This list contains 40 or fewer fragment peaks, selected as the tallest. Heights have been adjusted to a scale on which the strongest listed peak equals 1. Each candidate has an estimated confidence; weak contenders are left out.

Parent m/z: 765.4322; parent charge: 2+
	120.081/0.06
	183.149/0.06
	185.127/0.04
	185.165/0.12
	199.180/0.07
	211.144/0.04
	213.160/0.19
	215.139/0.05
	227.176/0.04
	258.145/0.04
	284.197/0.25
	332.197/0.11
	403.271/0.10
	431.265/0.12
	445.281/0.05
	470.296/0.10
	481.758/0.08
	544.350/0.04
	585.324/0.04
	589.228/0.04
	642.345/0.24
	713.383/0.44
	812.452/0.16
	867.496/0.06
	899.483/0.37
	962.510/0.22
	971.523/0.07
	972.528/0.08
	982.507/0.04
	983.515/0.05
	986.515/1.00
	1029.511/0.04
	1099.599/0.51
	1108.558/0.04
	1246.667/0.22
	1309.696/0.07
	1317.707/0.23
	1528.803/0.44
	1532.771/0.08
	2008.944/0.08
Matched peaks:
* 185.127 = y1
* 470.296 = y4
* 585.324 = y5
* 642.345 = y6
* 713.383 = y7
* 812.452 = y8
* 899.483 = y9
* 986.515 = y10
* 1099.599 = y11
* 1246.667 = y12
* 1317.707 = y13
* 213.160 = b2
* 284.197 = b3
* 431.265 = b4
* 544.350 = b5
* 185.165 = a2
* 403.271 = a4
* 215.139 = int LT
* 258.145 = int SVA
* 332.197 = int LAF
* 445.281 = int LAFL
* 120.081 = immonium F
Rank 1: VLAFLSSVAGDALTR(+10) - 99%
Formula: C62[13C]6H114N14[15N]4O21 | Bond coverage: 11 of 14 | Protein match: Stalled ribosome sensor GCN1 (GCN1, Q92616) | Residues: 2093-2107 | Species: Homo sapiens

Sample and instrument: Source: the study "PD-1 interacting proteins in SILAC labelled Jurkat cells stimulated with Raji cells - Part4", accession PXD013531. Species: Homo sapiens. Sample details: strain: Jurkat T cells with heavy-labelled Raji B cells; material: PD-1-OST affinity-purified complexes from cell lysate; extract: Strep-Tactin affinity purification. Digestion of the proteins employed trypsin. MS/MS acquired on Orbitrap Fusion Lumos. Note that fragments of known charge are reported as if singly charged.